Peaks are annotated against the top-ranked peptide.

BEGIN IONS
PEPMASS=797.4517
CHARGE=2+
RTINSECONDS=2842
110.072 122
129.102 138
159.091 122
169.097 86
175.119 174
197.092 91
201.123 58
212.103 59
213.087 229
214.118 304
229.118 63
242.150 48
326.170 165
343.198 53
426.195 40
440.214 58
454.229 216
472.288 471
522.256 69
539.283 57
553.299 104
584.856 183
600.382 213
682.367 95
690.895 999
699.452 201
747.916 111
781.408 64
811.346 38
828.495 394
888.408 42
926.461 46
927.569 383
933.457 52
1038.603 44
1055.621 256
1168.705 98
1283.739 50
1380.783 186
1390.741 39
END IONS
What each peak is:
  175.119 y1
  472.288 y4
  600.382 y5
  699.452 y6
  828.495 y7
  927.569 y8
  1055.621 y9
  1168.705 y10
  584.856 y10++
  1283.739 y11
  1380.783 y12
  690.895 y12++
  747.916 y13++
  214.118 b2
  426.195 b4
  539.283 b5
  1038.603 y9-NH3
  197.092 b2-NH3
  522.256 b5-NH3
  553.299 b10-NH3++
  201.123 internal-SI
  212.103 internal-NP
  213.087 internal-PD
  229.118 internal-DL
  242.150 internal-LQ
  326.170 internal-PDL
  440.214 internal-NPDL
  454.229 internal-PDLQ
Interpretation: VNPDLQVEVKPSIR (99%)
Molecular formula: C70H120N20O22; Calculated monoisotopic mass: 1592.8886 Da; Share of listed intensity explained: 86%; Bonds covered: 11 of 13; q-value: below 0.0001; Protein's organism: Mus musculus; Neutral mass: 1592.889 Da; Residues the ladder does not order: P11-I13

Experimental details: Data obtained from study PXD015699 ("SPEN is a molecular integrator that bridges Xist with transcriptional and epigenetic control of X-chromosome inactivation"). Derived from Mus musculus. The sample: material: nuclear extract; extract: GFP-trap immunoprecipitate. The sample was digested using trypsin. Precursors were fragmented using HCD; instrument: Q Exactive HF-X.